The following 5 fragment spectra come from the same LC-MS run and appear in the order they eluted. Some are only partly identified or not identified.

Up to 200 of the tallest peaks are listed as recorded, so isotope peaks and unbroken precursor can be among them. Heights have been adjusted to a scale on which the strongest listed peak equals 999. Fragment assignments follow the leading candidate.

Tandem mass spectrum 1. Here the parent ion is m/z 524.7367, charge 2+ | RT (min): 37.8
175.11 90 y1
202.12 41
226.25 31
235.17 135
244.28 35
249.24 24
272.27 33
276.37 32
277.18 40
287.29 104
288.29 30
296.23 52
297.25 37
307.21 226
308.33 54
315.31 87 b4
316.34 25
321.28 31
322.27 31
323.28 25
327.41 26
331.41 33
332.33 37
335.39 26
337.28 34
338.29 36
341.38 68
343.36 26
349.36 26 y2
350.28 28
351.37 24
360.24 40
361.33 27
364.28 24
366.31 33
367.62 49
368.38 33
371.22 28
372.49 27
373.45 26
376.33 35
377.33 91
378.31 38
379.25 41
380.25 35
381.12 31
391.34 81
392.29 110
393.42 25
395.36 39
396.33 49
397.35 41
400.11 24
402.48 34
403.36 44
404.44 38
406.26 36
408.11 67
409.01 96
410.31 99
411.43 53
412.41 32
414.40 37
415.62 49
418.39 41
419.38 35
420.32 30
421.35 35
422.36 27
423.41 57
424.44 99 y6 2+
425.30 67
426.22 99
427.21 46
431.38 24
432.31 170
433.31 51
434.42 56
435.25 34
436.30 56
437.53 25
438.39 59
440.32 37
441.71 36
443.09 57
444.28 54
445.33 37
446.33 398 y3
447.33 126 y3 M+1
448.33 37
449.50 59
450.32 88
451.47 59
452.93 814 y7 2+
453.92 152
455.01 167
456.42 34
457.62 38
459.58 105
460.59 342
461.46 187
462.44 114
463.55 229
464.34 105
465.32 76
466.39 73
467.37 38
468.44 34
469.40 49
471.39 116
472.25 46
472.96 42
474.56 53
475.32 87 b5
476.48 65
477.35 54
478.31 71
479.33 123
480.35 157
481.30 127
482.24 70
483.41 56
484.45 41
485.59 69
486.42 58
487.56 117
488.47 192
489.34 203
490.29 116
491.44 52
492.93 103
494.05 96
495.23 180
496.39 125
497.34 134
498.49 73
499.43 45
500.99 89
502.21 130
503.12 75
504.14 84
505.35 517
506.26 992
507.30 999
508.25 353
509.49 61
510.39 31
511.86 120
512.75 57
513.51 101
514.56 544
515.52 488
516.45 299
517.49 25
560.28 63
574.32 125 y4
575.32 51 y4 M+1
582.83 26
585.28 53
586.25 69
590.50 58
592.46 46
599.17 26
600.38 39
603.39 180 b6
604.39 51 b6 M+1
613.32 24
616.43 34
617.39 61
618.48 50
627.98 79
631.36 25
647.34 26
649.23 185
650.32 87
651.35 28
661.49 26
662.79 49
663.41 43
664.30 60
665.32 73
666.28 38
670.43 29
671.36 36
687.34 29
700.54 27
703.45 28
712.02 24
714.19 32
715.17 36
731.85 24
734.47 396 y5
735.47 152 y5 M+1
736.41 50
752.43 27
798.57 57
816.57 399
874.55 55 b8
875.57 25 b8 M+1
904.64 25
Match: SGGLC[+57.0215]QPC[+71.0371]R
Confidence: 0.75
Alternative assignments: another sequence or form (prob. 0.25)

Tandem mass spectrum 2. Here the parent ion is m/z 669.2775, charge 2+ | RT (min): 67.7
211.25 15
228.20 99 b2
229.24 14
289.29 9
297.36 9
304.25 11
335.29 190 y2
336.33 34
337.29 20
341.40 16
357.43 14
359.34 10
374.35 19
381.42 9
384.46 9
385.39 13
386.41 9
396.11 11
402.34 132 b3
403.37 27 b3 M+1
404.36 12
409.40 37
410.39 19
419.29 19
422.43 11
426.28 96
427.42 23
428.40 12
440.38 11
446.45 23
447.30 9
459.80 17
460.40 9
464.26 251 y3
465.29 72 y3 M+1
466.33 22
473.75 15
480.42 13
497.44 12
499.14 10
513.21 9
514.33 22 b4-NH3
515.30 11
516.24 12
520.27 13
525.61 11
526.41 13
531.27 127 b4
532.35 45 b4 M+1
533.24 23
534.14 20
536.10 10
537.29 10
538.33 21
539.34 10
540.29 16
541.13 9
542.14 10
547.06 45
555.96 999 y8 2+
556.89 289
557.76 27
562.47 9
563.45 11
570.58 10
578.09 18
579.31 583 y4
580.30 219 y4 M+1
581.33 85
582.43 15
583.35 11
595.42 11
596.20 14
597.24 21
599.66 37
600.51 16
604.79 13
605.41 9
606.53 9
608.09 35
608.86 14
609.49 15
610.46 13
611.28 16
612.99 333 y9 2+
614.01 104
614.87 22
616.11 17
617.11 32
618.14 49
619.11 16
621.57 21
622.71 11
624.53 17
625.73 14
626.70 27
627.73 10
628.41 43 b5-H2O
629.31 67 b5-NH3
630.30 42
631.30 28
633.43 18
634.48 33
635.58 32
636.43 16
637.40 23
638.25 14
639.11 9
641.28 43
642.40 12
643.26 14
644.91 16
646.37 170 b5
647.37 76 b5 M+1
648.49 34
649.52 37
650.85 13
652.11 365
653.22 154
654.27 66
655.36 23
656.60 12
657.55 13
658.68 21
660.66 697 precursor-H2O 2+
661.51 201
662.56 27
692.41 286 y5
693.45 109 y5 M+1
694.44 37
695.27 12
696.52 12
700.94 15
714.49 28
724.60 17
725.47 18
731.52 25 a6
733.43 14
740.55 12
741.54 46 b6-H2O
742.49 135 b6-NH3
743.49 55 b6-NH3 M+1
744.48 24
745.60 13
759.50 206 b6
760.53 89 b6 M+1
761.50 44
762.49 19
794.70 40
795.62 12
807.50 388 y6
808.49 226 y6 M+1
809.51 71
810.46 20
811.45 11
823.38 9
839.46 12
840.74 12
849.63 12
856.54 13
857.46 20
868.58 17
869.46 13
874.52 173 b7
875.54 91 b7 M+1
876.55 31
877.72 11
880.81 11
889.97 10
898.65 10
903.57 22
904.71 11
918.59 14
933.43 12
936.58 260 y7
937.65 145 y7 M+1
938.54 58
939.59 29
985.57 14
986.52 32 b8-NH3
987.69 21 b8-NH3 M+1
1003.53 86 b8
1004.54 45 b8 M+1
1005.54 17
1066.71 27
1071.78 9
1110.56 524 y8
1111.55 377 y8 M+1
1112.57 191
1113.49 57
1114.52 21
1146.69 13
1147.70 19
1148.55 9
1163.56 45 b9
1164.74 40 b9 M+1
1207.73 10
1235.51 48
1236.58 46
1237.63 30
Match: LNC[+71.0371]EDIDEC[+57.0215]R
Confidence: 0.90
Modifications: propionamide on C3 and carbamidomethylation on C9
Calculated monoisotopic mass: 1336.5388 Da
Precursor error: +1.3 ppm
Explained intensity: 63%

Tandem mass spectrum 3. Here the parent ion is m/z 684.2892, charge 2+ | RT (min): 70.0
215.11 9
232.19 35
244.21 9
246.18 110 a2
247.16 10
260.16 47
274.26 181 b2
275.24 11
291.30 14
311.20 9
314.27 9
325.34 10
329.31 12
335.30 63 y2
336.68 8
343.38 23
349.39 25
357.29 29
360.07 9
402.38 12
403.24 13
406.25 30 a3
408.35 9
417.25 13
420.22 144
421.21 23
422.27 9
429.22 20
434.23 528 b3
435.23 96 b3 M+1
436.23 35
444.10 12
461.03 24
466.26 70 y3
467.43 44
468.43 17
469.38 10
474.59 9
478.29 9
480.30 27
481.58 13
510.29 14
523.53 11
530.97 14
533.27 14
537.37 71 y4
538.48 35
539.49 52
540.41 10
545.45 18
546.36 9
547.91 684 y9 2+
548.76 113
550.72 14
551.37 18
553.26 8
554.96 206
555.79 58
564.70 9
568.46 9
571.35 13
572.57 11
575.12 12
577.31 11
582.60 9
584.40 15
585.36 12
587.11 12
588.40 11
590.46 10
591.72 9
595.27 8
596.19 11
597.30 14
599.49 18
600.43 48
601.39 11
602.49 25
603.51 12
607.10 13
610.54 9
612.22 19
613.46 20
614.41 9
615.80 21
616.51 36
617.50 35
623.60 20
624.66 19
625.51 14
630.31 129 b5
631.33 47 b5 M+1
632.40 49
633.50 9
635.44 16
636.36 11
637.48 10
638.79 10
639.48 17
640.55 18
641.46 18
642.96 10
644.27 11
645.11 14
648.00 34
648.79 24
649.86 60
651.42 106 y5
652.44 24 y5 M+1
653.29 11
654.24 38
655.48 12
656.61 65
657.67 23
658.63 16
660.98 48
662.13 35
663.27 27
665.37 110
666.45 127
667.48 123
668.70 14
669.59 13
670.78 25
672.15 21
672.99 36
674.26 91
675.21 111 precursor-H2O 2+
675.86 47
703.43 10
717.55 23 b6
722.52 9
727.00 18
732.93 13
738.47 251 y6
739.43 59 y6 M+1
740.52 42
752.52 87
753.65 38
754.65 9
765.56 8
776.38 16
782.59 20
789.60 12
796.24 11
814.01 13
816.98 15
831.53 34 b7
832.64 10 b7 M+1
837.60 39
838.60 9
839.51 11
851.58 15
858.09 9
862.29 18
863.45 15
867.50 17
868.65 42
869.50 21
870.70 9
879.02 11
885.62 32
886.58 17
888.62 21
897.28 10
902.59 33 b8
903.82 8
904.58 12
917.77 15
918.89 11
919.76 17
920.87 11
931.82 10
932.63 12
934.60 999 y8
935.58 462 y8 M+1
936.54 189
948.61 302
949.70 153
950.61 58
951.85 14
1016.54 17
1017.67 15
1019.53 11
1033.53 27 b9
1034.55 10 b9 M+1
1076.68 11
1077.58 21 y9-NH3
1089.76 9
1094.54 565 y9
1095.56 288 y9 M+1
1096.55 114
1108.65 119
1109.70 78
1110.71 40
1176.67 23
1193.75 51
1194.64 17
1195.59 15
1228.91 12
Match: C[+71.0371]VC[+57.0215]PVSNAMC[+57.0215]R
Confidence: 0.70
Alternative assignments: another sequence or form (prob. 0.30)

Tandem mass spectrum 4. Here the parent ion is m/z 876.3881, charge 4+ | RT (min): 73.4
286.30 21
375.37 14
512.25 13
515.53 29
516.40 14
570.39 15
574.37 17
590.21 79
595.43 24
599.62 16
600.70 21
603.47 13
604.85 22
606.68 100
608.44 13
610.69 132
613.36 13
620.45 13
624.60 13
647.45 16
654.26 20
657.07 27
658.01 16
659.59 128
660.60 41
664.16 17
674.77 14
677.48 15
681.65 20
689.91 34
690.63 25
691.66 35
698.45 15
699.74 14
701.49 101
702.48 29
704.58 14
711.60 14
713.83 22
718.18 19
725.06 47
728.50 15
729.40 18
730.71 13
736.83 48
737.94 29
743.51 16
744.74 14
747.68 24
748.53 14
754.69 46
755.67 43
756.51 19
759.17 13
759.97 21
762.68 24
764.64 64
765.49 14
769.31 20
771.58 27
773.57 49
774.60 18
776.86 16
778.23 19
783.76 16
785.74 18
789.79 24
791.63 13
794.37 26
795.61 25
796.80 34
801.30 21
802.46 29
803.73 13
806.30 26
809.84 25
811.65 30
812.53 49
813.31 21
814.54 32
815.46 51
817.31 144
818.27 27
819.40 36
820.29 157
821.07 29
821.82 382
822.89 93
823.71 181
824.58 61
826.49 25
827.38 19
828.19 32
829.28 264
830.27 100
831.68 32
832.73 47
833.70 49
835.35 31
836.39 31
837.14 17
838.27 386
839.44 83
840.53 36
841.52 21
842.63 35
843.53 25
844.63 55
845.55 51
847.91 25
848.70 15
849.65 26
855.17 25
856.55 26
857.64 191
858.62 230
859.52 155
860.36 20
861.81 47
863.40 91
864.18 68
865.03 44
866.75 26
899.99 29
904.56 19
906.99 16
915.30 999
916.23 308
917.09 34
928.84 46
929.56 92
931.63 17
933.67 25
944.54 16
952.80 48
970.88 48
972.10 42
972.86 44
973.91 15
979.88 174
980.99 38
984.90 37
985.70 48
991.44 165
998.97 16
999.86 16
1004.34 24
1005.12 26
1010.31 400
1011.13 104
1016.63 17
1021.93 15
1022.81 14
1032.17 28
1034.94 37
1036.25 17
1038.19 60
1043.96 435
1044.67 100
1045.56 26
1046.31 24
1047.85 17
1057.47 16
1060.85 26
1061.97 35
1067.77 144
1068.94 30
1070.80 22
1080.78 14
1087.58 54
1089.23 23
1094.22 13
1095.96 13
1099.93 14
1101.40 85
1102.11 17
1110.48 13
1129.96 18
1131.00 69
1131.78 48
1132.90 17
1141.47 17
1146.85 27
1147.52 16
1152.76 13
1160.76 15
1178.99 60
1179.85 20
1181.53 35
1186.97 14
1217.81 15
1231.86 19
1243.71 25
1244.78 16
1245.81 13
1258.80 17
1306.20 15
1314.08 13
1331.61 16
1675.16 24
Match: unidentified

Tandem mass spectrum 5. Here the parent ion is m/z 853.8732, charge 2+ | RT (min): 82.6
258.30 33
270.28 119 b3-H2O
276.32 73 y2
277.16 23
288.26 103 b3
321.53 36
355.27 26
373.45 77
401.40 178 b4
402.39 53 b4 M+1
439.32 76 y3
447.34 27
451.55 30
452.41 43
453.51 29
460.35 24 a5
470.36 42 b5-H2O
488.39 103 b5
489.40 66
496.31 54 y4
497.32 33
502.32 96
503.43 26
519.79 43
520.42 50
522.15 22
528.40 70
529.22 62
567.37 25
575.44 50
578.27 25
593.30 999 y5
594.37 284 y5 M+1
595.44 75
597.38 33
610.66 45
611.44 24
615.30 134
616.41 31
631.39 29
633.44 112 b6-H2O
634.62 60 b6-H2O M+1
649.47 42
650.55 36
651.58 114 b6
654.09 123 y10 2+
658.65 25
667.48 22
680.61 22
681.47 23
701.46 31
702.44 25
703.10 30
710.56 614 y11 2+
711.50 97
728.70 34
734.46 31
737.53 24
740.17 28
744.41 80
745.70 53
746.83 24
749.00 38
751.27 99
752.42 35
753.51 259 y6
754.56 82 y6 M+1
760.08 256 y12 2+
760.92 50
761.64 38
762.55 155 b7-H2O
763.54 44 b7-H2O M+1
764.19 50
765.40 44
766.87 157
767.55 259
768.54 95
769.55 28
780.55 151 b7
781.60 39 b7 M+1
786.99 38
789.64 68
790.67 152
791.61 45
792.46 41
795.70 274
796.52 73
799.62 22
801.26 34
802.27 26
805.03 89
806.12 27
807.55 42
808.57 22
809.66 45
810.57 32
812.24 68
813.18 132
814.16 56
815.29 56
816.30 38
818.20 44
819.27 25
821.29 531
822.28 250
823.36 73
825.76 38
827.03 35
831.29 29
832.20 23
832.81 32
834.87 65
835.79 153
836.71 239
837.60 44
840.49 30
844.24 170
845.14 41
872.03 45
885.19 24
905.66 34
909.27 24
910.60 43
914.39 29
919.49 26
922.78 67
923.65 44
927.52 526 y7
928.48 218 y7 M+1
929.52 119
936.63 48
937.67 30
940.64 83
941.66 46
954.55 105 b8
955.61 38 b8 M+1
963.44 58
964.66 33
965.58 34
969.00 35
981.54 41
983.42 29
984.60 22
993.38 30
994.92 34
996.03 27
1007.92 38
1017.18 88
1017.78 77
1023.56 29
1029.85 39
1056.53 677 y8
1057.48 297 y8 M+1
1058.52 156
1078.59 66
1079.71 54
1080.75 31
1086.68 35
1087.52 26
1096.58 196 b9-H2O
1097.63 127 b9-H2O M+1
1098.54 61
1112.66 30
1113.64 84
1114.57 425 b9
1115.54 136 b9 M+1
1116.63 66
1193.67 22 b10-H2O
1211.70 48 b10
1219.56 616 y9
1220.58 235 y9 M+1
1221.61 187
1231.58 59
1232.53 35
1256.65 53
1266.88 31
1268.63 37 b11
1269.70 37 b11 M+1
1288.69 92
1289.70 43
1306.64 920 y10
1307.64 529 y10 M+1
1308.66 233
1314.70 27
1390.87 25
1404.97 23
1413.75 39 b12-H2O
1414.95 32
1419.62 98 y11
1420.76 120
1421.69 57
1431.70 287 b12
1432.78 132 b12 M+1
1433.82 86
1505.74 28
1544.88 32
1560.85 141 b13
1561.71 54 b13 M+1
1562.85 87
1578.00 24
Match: STVISYEC[+71.0371]C[+57.0215]PGYEK
Confidence: 0.90
Modifications: propionamide on C8 and carbamidomethylation on C9
Calculated monoisotopic mass: 1705.7328 Da
Precursor error: -0.5 ppm
Explained intensity: 52%

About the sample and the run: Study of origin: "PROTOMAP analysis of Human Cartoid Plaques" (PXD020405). Sample from Homo sapiens. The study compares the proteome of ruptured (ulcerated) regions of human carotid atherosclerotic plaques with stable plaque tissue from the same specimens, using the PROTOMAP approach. Recorded for this sample: material: carotid atherosclerotic plaque tissue; clinical group: carotid atherosclerosis; method: SDS-PAGE in-gel tryptic digest, label-free LC-MS/MS; fraction: gel band 9. The proteins were cleaved with trypsin. Fragmented using CID. Fragment m/z values are accurate only to about 0.5.